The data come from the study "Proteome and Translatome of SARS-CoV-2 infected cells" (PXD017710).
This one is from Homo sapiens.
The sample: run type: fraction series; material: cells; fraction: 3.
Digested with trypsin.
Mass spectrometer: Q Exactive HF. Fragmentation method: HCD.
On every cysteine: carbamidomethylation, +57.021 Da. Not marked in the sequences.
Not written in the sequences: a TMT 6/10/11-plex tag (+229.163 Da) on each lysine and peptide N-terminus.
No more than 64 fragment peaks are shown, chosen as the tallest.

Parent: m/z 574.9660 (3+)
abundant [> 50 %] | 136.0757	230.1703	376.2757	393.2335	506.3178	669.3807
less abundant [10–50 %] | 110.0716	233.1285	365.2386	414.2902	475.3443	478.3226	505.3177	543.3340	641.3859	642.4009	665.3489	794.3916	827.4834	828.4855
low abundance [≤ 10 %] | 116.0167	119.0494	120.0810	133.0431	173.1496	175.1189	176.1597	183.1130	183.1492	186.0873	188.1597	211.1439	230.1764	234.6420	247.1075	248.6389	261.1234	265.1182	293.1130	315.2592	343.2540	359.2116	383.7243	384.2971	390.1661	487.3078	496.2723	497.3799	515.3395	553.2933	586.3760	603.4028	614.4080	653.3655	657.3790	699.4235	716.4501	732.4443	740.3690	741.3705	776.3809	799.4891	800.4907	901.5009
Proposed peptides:
* YLYPYECEK: 0.99
Mods: only the fixed ones
Elemental formula: C75[13C]8H121N13[15N]2O22S
Mass error: +1.2 ppm
Protein's organism: Homo sapiens
Precursor neutral mass: 1721.876 Da
Residues whose order the peaks leave open: P4-Y5
Explained peaks:
| m/z | ion |
|---|---|
| 376.2757 | y1 |
| 505.3177 | y2 |
| 665.3489 | y3 |
| 794.3916 | y4 |
| 393.2335 | b1 |
| 506.3178 | b2 |
| 669.3807 | b3 |
| 487.3078 | y2-H2O |
| 776.3809 | y4-H2O |
| 365.2386 | a1 |
| 478.3226 | a2 |
| 641.3859 | a3 |
| 233.1285 | internal YP-CO |
| 261.1234 | internal YP |
| 265.1182 | internal YE-CO |
| 293.1130 | internal YE |
| 390.1661 | internal PYE |
| 133.0431 | C(cam) immonium |
| 136.0757 | Y immonium |
| 230.1703 | intact tag |
Another precursor seems to contribute: LAEVGQYEQVK (3+), giving b2 414.2902, y2 475.3443, b3 543.3340, y3 603.4028, b4 642.4009, b5 699.4235, y4 732.4443, b6 827.4834